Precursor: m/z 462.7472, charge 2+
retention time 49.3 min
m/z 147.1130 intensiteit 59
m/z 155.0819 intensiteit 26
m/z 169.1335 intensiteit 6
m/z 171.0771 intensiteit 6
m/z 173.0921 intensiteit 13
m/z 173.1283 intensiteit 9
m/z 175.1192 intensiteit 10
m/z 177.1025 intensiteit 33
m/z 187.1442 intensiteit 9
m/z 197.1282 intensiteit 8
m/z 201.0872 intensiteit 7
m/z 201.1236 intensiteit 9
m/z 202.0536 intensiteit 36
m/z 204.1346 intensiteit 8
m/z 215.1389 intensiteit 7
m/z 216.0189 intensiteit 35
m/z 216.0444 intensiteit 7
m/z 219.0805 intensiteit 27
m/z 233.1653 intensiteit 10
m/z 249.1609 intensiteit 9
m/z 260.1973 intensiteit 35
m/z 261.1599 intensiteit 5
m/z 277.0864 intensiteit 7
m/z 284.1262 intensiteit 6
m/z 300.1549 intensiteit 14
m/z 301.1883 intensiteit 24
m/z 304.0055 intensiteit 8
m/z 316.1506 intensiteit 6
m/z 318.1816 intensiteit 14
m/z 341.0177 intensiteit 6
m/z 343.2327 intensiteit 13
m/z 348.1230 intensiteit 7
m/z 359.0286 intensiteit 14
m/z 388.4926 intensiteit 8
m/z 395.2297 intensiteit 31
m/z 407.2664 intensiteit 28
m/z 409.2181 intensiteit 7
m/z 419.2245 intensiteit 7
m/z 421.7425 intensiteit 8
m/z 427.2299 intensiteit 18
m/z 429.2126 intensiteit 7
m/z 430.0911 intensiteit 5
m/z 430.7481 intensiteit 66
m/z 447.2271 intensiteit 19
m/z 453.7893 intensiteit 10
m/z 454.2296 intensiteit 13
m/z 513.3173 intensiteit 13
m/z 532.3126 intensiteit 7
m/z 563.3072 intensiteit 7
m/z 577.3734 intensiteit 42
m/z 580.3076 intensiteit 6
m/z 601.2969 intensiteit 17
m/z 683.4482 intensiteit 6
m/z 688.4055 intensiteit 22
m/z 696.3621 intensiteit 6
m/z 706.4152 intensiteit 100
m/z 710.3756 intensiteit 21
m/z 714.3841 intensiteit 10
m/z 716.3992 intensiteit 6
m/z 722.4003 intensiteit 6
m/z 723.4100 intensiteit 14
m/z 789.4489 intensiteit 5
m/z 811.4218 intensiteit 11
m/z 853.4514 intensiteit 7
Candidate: AM[Oxidation]EGIFIK
Certainty: 99%
Chemical formula: C42H69N9O12S; Calculated monoisotopic mass: 923.4786 Da; Backbone bonds with an ion: 6 of 7; Protein: Stromal cell-derived factor 2-like protein 1 (SDF2L1, Q3T083); Residues: 202-209; Organism: Bos taurus; Order not shown by the fragments: G4-I5
Explained peaks:
m/z 147.1130 intensiteit 59 "y1"
m/z 155.0819 intensiteit 26 "b2-64"
m/z 169.1335 intensiteit 6 "n/a"
m/z 171.0771 intensiteit 6 "n/a"
m/z 173.0921 intensiteit 13 "n/a"
m/z 173.1283 intensiteit 9 "n/a"
m/z 175.1192 intensiteit 10 "n/a"
m/z 177.1025 intensiteit 33 "n/a"
m/z 187.1442 intensiteit 9 "n/a"
m/z 197.1282 intensiteit 8 "n/a"
m/z 201.0872 intensiteit 7 "n/a"
m/z 201.1236 intensiteit 9 "n/a"
m/z 202.0536 intensiteit 36 "n/a"
m/z 204.1346 intensiteit 8 "n/a"
m/z 215.1389 intensiteit 7 "n/a"
m/z 216.0189 intensiteit 35 "n/a"
m/z 216.0444 intensiteit 7 "n/a"
m/z 219.0805 intensiteit 27 "b2"
m/z 233.1653 intensiteit 10 "n/a"
m/z 249.1609 intensiteit 9 "n/a"
m/z 260.1973 intensiteit 35 "y2"
m/z 261.1599 intensiteit 5 "n/a"
m/z 277.0864 intensiteit 7 "n/a"
m/z 284.1262 intensiteit 6 "b3-64"
m/z 300.1549 intensiteit 14 "int EGI"
m/z 301.1883 intensiteit 24 "n/a"
m/z 304.0055 intensiteit 8 "n/a"
m/z 316.1506 intensiteit 6 "n/a"
m/z 318.1816 intensiteit 14 "int GIF"
m/z 341.0177 intensiteit 6 "n/a"
m/z 343.2327 intensiteit 13 "n/a"
m/z 348.1230 intensiteit 7 "b3"
m/z 359.0286 intensiteit 14 "n/a"
m/z 388.4926 intensiteit 8 "n/a"
m/z 395.2297 intensiteit 31 "y7-64(2+)"
m/z 407.2664 intensiteit 28 "y3"
m/z 409.2181 intensiteit 7 "n/a"
m/z 419.2245 intensiteit 7 "n/a"
m/z 421.7425 intensiteit 8 "n/a"
m/z 427.2299 intensiteit 18 "y7(2+)"
m/z 429.2126 intensiteit 7 "n/a"
m/z 430.0911 intensiteit 5 "n/a"
m/z 430.7481 intensiteit 66 "prec-64(2+)"
m/z 447.2271 intensiteit 19 "int EGIF"
m/z 453.7893 intensiteit 10 "n/a"
m/z 454.2296 intensiteit 13 "prec-17(2+)"
m/z 513.3173 intensiteit 13 "n/a"
m/z 532.3126 intensiteit 7 "n/a"
m/z 563.3072 intensiteit 7 "n/a"
m/z 577.3734 intensiteit 42 "y5"
m/z 580.3076 intensiteit 6 "n/a"
m/z 601.2969 intensiteit 17 "b6-64"
m/z 683.4482 intensiteit 6 "n/a"
m/z 688.4055 intensiteit 22 "y6-18"
m/z 696.3621 intensiteit 6 "n/a"
m/z 706.4152 intensiteit 100 "y6"
m/z 710.3756 intensiteit 21 "n/a"
m/z 714.3841 intensiteit 10 "b7-64"
m/z 716.3992 intensiteit 6 "n/a"
m/z 722.4003 intensiteit 6 "n/a"
m/z 723.4100 intensiteit 14 "n/a"
m/z 789.4489 intensiteit 5 "y7-64"
m/z 811.4218 intensiteit 11 "n/a"
m/z 853.4514 intensiteit 7 "y7"

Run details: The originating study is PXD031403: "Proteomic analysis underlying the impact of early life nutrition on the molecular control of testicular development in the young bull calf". The biological material was derived from Bos taurus. Sample details: material: testes parenchyma. Digestion was done with trypsin. Mass spectrometer: Q Exactive. Fragmentation method: HCD.